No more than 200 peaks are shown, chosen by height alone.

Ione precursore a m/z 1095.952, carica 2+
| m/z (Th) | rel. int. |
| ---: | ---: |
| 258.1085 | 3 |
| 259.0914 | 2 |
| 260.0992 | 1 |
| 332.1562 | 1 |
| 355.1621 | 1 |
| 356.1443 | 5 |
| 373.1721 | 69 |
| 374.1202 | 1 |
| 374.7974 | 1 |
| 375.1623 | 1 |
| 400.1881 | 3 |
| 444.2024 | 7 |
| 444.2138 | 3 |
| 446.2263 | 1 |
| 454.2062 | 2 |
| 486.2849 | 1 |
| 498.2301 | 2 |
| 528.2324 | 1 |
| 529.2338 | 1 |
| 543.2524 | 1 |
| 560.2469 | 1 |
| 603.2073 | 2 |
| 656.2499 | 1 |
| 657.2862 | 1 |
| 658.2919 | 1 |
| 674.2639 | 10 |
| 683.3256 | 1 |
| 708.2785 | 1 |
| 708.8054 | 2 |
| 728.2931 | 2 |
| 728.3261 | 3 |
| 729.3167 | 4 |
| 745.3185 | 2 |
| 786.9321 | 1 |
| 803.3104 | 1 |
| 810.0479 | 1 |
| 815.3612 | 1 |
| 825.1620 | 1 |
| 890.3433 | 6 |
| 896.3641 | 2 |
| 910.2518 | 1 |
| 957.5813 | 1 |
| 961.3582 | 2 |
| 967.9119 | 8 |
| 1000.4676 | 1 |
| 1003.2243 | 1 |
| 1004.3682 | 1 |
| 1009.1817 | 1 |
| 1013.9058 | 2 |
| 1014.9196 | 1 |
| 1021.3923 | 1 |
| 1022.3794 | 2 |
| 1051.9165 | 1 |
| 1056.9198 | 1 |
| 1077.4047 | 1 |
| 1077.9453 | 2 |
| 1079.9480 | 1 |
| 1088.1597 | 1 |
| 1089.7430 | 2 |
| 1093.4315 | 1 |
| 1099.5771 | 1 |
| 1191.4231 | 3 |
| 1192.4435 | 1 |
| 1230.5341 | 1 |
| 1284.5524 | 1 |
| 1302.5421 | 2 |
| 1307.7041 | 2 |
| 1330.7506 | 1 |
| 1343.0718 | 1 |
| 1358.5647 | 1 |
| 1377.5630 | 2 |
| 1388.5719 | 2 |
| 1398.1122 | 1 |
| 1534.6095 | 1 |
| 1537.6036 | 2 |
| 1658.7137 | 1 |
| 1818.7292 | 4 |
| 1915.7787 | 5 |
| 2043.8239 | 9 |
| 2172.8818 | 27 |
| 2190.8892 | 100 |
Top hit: DAAAAQEASGKDDASEDDAPQE (0.99)
Elemental formula: C85H131N25O43
Calculated monoisotopic mass: 2189.8833 Da
Bond coverage: 15 of 21
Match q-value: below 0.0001
Protein match: Parvulin-like PPIase (BruAb1_1919, Q57AV6)
Location: 310-331
Measured neutral mass: 2189.889 Da
Fragment matches:
m/z 373.1721: y3+
m/z 444.2138: y4+
m/z 674.2639: y6+
m/z 803.3104: y7+
m/z 890.3433: y8+
m/z 961.3582: y9+
m/z 1191.4231: y11+
m/z 1534.6095: y15+
m/z 896.3641: y17++
m/z 258.1085: b3+
m/z 400.1881: b5+
m/z 528.2324: b6+
m/z 657.2862: b7+
m/z 728.3261: b8+
m/z 815.3612: b9+
m/z 1000.4676: b11+
m/z 1230.5341: b13+
m/z 1388.5719: b15+
m/z 1818.7292: b19+
m/z 1915.7787: b20+
m/z 2043.8239: b21+
m/z 259.0914: y2-NH3+
m/z 355.1621: y3-H2O+
m/z 356.1443: y3-NH3+
m/z 656.2499: y6-H2O+
m/z 1284.5524: b14-NH3+
m/z 1013.9058: b21-NH3++
m/z 2190.8892: parent+
m/z 658.2919: b7+ isotope

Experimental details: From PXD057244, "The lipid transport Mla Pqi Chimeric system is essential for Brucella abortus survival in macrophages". The sample under study is from Brucella abortus. Sample details: material: cell lysate; extract: Strep-tag affinity pull-down of MpcA (MagStrep XT beads). Cleaved with trypsin. MS/MS acquired on timsTOF Pro.